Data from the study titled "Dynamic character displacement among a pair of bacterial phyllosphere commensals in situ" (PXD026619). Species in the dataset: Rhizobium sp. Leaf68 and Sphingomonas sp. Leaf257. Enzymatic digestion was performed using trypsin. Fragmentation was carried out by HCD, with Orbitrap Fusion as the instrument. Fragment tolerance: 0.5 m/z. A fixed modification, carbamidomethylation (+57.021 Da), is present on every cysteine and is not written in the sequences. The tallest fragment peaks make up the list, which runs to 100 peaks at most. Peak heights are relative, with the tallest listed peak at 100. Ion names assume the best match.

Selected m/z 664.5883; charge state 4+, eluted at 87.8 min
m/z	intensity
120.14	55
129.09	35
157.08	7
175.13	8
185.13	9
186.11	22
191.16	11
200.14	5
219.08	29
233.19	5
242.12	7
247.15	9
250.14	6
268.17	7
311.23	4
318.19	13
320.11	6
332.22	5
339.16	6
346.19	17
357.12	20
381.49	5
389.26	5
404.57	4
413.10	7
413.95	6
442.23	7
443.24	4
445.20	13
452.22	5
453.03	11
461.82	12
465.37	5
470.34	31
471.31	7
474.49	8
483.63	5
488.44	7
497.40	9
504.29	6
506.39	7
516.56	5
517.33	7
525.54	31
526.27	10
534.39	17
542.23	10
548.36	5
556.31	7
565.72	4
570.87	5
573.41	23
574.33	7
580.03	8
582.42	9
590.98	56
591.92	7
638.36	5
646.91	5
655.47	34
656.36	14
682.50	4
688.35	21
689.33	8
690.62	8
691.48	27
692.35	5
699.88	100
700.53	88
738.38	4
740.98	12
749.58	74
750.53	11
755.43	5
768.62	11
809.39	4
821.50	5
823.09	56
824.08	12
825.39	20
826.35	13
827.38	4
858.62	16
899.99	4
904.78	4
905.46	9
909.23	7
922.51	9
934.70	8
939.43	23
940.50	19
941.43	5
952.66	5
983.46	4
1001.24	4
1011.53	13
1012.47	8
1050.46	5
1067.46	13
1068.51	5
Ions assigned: 699.88 [y12 2+]; 749.58 [y13 2+]; 590.98 [y10 2+]; 823.09 [y14 2+]; 120.14 [immonium F]; 655.47 [b7]; 470.34 [y8 2+]; 573.41 [y5]; 939.43 [y8]; 186.11 [b2]; 688.35 [y6]; 825.39 [y7]; 346.19 [y3]; 534.39 [y9 2+]; 858.62 [y15 2+]; 656.36 [b7 isotope]; 826.35 [y7 isotope]; 1011.53 [b11]; 1067.46 [y9]; 445.20 [y4]; 542.23 [b6]; 922.51 [b10-H2O or y8-NH3]; 689.33 [y6 isotope]; 175.13 [y1]; 1012.47 [b11 isotope]; 556.31 [y5-NH3]; 157.08 [y1-H2O]; 574.33 [y5 isotope]; 1068.51 [y9 isotope]; 638.36 [b7-NH3]; 1050.46 [y9-NH3]; 952.66 [y17 2+]
Best hit: GKPSGDLPSTAFVAFLQNHDQVGNR
Conf.: 99%
Other contenders: none close
Mods: none
Elemental formula: C116H179N35O37
Backbone bonds with an ion: 17 of 24